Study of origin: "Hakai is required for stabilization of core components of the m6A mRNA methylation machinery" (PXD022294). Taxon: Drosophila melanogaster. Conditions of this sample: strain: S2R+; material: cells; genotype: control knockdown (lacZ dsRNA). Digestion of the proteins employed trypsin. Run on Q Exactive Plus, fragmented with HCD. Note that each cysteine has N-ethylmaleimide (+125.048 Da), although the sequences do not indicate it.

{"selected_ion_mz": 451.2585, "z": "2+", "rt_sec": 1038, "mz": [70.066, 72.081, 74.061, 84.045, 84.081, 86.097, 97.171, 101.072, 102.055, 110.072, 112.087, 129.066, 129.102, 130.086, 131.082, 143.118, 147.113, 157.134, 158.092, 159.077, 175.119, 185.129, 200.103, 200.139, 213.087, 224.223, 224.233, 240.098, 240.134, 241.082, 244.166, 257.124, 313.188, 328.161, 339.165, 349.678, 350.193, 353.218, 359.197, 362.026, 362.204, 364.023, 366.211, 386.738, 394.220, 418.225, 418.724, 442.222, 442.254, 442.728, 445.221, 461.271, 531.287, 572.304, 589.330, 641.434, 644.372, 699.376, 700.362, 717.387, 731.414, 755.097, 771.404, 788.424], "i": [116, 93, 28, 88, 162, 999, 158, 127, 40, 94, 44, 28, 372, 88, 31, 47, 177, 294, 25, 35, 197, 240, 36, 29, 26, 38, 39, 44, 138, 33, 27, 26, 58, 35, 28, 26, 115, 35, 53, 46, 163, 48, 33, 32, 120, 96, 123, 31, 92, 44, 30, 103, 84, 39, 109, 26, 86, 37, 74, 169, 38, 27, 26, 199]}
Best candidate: IAQQVSQK (confidence 0.99)
Mods: none
Molecular formula: C38H68N12O13
Calculated mass: 900.5029 Da
Explained intensity: 65%
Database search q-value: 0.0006
From protein: Vacuolar protein sorting-associated protein 54 (scat, Q9VLC0)
Location: 280-287
Peak labels: 147.11 is y1+ +K; 362.20 is y3+ +SQ; 461.27 is y4+ +V; 589.33 is y5+ +Q; 717.39 is y6+ +Q; 359.20 is y6++; 788.42 is y7+ +A; 185.13 is b2+ +IA; 313.19 is b3+ +Q; 129.10 is y1-H2O+; 130.09 is y1-NH3+; 572.30 is y5-NH3+; 699.38 is y6-H2O+; 700.36 is y6-NH3+; 350.19 is y6-H2O++; 771.40 is y7-NH3+; 157.13 is a2+; 442.25 is parent-H2O++; 200.10 is internal-AQ; 257.12 is internal-QQ; 328.16 is internal-AQQ; 72.08 is imm(V); 84.05 is imm(Q-NH3); 84.08 is imm(K-NH3); 86.10 is imm(L/I); 101.07 is imm(Q)